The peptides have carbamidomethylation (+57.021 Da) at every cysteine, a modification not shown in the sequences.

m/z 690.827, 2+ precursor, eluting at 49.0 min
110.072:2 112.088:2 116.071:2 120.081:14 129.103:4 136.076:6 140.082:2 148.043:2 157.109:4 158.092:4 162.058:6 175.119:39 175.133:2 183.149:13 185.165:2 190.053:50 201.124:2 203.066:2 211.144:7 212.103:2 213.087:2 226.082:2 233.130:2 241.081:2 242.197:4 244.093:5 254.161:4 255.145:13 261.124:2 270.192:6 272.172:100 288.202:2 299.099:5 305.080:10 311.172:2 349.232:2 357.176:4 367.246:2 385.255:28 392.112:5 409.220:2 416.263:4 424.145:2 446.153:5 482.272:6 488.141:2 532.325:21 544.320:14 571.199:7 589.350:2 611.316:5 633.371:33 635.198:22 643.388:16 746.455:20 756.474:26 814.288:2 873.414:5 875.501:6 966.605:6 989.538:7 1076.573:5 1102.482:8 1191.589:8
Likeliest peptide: [Acetyl]-M[Oxidation]DSNELTFIPR
Estimated probability: 99%
Monoisotopic mass: 1379.6391 Da
Intensity explained: 74%
Bond coverage: 10 of 10
Fragment ions: 112.09 (imm R-NH3); 120.08 (imm F); 157.11 (y_1-H2O); 158.09 (y_1-NH3); 162.06 (a_1); 175.12 (y_1); 183.15 (internal IP-CO); 190.05 (b_1); 203.07 (internal DS); 211.14 (internal IP); 226.08 (internal NE-H2O); 241.08 (b_2-CH4SO); 244.09 (internal NE); 254.16 (y_2-H2O); 255.15 (y_2-NH3); 272.17 (y_2); 305.08 (b_2); 357.18 (internal NEL); 367.25 (y_3-H2O); 385.26 (y_3); 392.11 (b_3); 446.15 (internal DSNE); 488.14 (b_4-H2O); 532.33 (y_4); 571.20 (b_5-CH4SO); 633.37 (y_5); 635.20 (b_5); 746.46 (y_6); 875.50 (y_7); 989.54 (y_8); 1076.57 (y_9)

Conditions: The biological source of the sample is Homo sapiens. Proteolysis: trypsin. Fragmentation method: HCD.